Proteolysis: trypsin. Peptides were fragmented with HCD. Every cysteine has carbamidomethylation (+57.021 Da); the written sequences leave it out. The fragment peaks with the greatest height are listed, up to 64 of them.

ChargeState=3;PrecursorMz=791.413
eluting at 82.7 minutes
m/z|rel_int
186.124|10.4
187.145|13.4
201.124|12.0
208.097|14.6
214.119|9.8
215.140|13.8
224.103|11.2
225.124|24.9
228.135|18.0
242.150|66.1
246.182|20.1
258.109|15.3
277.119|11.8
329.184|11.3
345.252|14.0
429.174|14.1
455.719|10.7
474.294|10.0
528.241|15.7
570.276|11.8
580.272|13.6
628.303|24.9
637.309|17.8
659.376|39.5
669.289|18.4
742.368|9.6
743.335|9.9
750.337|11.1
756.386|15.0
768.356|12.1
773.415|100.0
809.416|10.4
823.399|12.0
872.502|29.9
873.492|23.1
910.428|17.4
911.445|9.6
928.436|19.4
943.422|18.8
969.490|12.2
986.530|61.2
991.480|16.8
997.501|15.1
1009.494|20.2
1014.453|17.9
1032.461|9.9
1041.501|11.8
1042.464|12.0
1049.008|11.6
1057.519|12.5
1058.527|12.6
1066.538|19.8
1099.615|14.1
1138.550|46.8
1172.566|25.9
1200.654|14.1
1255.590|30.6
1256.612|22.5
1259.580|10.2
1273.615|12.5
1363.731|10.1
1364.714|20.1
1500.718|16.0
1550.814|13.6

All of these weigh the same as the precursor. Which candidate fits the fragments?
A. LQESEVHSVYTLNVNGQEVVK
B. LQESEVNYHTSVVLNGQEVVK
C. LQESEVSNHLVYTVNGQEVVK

Result: A, LQESEVHSVYTLNVNGQEVVK. For the b and y ions, the match counts are 18 for A, 6 for B and 7 for C.

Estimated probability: 0.99
Annotated peaks:
- 186.124: internal-NV-CO
- 187.145: internal-TL-CO
- 214.119: internal-NV
- 215.140: internal-TL
- 225.124: b2-NH3
- 228.135: internal-LN
- 242.150: b2
- 246.182: y2
- 258.109: internal-QE
- 329.184: internal-TLN
- 345.252: y3
- 429.174: internal-NGQE
- 455.719: b8++
- 474.294: y4
- 628.303: b11-H2O++
- 637.309: b11++
- 659.376: y6
- 742.368: b13-NH3++
- 756.386: y7-NH3
- 773.415: y7
- 823.399: b7
- 910.428: b8
- 969.490: y9-NH3
- 986.530: y9
- 991.480: b9-H2O
- 1009.494: b9
- 1057.519: y19-NH3++
- 1099.615: y10
- 1172.566: b10
- 1200.654: y11
- 1255.590: b11-H2O
- 1273.615: b11
- 1363.731: y12
- 1500.718: b13